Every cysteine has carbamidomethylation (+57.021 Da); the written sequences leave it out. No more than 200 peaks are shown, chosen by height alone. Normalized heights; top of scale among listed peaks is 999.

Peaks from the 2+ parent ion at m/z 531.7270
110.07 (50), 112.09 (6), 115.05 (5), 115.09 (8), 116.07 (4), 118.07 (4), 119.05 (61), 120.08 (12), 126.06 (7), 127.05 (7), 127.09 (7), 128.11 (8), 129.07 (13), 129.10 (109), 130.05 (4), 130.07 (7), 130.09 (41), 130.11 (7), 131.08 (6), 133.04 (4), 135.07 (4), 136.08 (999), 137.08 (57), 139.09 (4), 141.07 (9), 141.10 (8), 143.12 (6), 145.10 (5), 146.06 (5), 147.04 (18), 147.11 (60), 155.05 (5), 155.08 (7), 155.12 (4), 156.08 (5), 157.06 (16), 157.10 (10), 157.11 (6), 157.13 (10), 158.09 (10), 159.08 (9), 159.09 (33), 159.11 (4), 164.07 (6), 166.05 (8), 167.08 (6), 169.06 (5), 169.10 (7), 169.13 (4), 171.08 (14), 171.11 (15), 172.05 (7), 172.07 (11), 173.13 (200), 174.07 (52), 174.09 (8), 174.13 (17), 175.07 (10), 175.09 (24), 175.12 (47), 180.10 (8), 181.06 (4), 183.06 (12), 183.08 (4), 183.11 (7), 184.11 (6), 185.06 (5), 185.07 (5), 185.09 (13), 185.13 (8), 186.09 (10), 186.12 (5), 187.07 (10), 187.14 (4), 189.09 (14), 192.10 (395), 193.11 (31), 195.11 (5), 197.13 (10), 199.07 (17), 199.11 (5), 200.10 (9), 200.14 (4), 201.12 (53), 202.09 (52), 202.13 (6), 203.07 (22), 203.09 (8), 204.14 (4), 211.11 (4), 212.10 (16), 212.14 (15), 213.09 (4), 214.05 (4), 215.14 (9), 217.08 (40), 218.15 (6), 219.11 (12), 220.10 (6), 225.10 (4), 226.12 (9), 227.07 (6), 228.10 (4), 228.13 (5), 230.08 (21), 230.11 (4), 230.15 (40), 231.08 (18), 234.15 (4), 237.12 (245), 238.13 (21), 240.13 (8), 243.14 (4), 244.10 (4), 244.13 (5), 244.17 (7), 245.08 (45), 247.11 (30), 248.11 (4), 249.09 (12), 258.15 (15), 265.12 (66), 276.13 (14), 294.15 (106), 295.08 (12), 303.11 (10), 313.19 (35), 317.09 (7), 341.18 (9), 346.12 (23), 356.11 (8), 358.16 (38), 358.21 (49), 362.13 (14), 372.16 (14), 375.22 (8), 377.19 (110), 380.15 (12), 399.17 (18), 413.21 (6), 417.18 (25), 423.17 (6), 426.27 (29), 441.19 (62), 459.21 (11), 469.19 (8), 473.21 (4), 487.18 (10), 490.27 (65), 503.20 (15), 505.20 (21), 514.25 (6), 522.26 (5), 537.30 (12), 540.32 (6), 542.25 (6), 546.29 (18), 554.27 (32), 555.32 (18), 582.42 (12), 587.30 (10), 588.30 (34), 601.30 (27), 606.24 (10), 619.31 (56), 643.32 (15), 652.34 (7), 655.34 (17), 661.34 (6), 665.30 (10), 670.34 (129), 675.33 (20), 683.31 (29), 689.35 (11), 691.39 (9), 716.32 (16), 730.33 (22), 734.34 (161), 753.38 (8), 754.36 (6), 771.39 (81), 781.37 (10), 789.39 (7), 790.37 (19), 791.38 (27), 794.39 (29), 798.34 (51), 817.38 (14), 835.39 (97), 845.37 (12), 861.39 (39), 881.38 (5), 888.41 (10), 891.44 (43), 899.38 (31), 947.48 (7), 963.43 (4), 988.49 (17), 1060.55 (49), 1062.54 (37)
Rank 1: YTDELM(+15.99)M(+15.99)K
ID confidence: almost certain, 99%
Could also be: -
Mods: oxidation on M6 and oxidation on M7
Chemical formula: C44H71N9O17S2
Precursor error: -1.4 ppm
Matched intensity: 47%
Bond coverage: 7 of 7
Protein: Probable pseudouridine-5'-phosphatase (LOC118262816, A0A2H1VEM3)
Position in protein: 59-66
Species: Spodoptera frugiperda
Observed mass: 1061.439 Da
Residues the ladder does not order: none
Matched peaks: 129.10: y1-H2O; 130.09: y1-NH3; 136.08: imm Y; 137.08: imm Y M+1; 147.11: y1; 230.15: y2-CH4SO; 237.12: a2; 238.13: a2 M+1; 247.11: b2-H2O; 248.11: b2-H2O M+1; 265.12: b2; 294.15: y2; 346.12: TDE internal; 358.16: DEL internal; 362.13: b3-H2O; 377.19: y3-CH4SO; 380.15: b3; 423.17: y3-H2O; 441.19: y3; 459.21: TDEL internal; 490.27: y4-CH4SO; 505.20: DELM(+15.99) internal; 554.27: y4; 619.31: y5-CH4SO; 665.30: y5-H2O; 683.31: y5; 734.34: y6-CH4SO; 798.34: y6; 835.39: y7-CH4SO; 881.38: y7-H2O; 899.38: y7

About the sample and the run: The study's record names Spodoptera frugiperda and Trichoplusia ni. Recorded for this sample: strain: Sf21; material: cells; extract: tryptic peptides, high pH reversed-phase prefractionated; method: MaxQuant Andromeda peak list, HCD FTMS. The proteins were cleaved with trypsin. Note that fragments of known charge are reported as if singly charged.